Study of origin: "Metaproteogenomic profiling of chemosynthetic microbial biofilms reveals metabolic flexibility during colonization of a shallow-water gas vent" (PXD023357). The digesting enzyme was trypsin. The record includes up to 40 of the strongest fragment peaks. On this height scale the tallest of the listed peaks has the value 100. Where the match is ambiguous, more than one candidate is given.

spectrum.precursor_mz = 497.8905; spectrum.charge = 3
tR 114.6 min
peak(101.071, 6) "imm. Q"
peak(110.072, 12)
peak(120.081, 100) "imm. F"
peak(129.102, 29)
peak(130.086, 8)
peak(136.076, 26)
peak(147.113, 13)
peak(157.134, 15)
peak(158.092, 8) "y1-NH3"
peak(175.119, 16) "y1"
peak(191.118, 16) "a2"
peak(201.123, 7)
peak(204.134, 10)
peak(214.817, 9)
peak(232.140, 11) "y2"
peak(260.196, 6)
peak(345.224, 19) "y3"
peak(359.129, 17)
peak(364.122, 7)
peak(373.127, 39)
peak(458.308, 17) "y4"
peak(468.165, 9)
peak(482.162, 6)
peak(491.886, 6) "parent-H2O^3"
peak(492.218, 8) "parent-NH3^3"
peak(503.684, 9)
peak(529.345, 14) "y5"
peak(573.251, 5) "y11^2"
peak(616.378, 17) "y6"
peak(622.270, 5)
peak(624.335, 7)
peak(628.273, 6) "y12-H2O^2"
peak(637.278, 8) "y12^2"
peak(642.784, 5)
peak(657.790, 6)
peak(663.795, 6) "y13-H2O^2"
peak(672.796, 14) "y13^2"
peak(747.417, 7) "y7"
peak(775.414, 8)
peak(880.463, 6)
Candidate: FAQSGSEMSALLGR with a calcium ion in place of two protons (+37.947 Da) (unlocalised) (confidence 90%)